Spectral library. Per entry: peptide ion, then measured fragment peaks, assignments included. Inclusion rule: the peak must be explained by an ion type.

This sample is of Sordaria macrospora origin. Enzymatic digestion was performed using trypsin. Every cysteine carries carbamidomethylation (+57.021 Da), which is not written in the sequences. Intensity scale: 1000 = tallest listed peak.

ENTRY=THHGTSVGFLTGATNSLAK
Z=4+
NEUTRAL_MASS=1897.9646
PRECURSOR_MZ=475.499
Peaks
131.081, 22 <int GT-CO>
147.113, 108 <y1>
157.096, 21 <int VG>
159.076, 92 <int GT>
159.113, 61 <int SV-CO>
177.102, 80 <int GF-CO>
187.108, 23 <int SV>
195.088, 33 <int HG>
197.129, 30 <int LT-H2O>
201.124, 23 <y2-NH3>
205.096, 24 <int GF>
215.138, 48 <int LT>
216.098, 53 <int TN>
218.150, 142 <y2>
230.113, 21 <int TGA>
239.113, 90 <b2>
275.127, 25 <int HH>
302.134, 69 <b6-H2O^2>
303.129, 36 <int TNS>
315.165, 26 <int NSL>
331.233, 63 <y3>
360.676, 26 <b7^2>
376.172, 74 <b3>
418.263, 88 <y4>
453.713, 59 <b9-H2O^2>
515.284, 37 <y5-NH3>
519.262, 57 <b10^2>
532.308, 196 <y5>
534.240, 42 <b5>
560.780, 26 <b11-H2O^2>
603.262, 111 <b6-H2O>
616.330, 30 <y6-NH3>
621.271, 73 <b6>
633.356, 464 <y6>
702.330, 43 <b7-H2O>
704.397, 152 <y7>
720.341, 43 <b7>
743.403, 163 <y8-H2O>
744.393, 28 <y8-NH3>
749.373, 52 <a8>
759.348, 249 <b8-H2O>
761.412, 572 <y8>
777.366, 1000 <b8>
844.445, 96 <y9-H2O>
862.465, 217 <y9>
896.433, 282 <a9>
906.418, 31 <b9-H2O>
924.434, 935 <b9>
1120.552, 55 <b11-H2O>
END
Posterior probability: 99%